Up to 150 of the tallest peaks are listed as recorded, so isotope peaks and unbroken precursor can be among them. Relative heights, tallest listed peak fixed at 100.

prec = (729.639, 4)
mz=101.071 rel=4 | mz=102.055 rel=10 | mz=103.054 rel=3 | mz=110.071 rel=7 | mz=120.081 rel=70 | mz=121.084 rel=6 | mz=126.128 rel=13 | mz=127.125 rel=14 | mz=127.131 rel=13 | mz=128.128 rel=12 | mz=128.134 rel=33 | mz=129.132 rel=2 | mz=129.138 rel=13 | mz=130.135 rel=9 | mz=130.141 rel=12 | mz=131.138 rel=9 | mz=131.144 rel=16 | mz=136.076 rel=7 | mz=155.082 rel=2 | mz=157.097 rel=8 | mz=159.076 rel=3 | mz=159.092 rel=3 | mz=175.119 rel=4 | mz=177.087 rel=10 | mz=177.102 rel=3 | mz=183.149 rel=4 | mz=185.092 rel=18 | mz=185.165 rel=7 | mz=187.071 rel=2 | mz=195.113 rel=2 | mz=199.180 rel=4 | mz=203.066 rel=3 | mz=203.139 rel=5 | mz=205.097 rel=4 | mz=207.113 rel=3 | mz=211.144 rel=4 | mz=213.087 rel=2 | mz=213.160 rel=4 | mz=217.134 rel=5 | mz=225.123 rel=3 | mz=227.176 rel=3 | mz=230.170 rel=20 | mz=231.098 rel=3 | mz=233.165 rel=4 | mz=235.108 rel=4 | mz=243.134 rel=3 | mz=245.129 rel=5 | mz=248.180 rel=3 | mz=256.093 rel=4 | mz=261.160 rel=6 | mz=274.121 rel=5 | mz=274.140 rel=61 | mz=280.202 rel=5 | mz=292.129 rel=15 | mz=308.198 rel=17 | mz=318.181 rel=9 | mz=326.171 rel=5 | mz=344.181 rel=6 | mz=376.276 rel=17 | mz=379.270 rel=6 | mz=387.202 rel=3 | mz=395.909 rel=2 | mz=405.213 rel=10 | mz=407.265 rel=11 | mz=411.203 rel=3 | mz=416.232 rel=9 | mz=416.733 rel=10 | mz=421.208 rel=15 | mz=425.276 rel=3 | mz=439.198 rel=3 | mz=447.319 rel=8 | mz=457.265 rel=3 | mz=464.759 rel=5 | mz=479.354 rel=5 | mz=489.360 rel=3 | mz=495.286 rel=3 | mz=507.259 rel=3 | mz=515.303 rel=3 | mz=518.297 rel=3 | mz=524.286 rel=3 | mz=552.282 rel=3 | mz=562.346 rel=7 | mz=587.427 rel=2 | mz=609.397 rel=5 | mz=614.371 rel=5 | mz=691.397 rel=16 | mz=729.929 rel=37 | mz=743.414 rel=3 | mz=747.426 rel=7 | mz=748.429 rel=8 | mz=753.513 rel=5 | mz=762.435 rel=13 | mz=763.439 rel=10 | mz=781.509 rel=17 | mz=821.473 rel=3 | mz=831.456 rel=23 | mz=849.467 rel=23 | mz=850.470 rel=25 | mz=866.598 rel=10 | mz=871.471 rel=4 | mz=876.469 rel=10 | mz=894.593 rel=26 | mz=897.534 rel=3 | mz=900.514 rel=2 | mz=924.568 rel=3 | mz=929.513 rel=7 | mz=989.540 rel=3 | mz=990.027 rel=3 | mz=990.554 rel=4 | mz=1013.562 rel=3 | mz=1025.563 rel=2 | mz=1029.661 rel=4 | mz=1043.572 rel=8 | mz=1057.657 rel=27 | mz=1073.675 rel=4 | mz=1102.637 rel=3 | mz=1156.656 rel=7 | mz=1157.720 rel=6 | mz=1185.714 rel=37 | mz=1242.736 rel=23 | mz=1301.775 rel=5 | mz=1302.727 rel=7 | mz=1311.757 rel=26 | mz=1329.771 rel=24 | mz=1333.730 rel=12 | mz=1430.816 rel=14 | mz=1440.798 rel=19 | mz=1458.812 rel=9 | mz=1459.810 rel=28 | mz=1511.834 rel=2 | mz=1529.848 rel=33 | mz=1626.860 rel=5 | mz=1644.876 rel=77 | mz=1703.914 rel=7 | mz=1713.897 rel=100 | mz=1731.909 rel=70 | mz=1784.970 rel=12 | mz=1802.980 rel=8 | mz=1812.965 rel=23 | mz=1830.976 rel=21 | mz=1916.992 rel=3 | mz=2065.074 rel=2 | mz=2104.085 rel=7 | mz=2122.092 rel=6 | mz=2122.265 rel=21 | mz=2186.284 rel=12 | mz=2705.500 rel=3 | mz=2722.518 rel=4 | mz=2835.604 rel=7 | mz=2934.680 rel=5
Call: (tmt)-K(tmt)GHIYQGSEADSVFSGFLIFPSA
ID confidence: 99%
PTMs: a TMT 6/10/11-plex tag on the N-terminus and a TMT 6/10/11-plex tag on K1; Elemental formula: C130[13C]8H205N29[15N]2O38; Bonds covered: 17 of 22; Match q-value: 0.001; Species: Homo sapiens; Measured neutral mass: 2914.527 Da
Peaks accounted for: 101.071: imm(Q), 102.055: imm(E), 110.071: imm(H), 120.081: imm(F), 121.084: imm(F) iso1, 126.128: tag reporter, 127.125: tag reporter, 127.131: tag reporter, 128.128: tag reporter, 128.134: tag reporter, 129.132: tag reporter, 129.138: tag reporter, 130.135: tag reporter, 130.141: tag reporter, 131.138: tag reporter, 131.144: tag reporter, 136.076: imm(Y), 157.097: internal PS-CO, 159.076: y2-H2O, 177.087: y2, 177.102: internal GF-CO, 185.092: internal PS, 187.071: internal AD, 199.180: internal LI-CO, 203.066: internal DS, 205.097: internal GF, 207.113: internal FS-CO, 217.134: internal FP-CO, 227.176: internal LI, 230.170: whole tag, 233.165: internal FL-CO, 235.108: internal FS, 245.129: internal FP, 261.160: internal FL, 274.140: y3, 292.129: internal YQ, 318.181: internal GFL, 395.909: b6(3+), 405.213: internal IYQ, 421.208: y4, 439.198: internal FSGF, 587.427: b1, 753.513: a3, 781.509: b3, 866.598: a4, 894.593: b4, 1029.661: a5, 1057.657: b5, 1157.720: a6, 1185.714: b6, 1242.736: b7, 1301.775: a8, 1311.757: b8-H2O, 1329.771: b8, 1430.816: a9, 1440.798: b9-H2O, 1458.812: b9, 1511.834: b10-H2O, 1529.848: b10, 1626.860: b11-H2O, 1644.876: b11, 1703.914: a12, 1713.897: b12-H2O, 1731.909: b12, 1802.980: a13, 1812.965: b13-H2O, 1830.976: b13, 2065.074: b15, 2104.085: b16-H2O, 2122.092: b16

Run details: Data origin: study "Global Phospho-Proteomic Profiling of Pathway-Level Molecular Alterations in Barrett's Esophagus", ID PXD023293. Organism(s): Homo sapiens. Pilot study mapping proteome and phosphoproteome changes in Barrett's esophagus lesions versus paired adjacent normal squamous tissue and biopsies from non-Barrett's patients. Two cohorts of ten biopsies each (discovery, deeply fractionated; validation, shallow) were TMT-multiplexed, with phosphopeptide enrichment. Recorded for this sample: material: esophageal biopsy; multiplexed: Barrett's esophagus, paired adjacent normal and non-Barrett's control biopsies. Digestion: trypsin. Acquisition instrument: Q Exactive HF-X. Note that fragments of known charge are reported as if singly charged.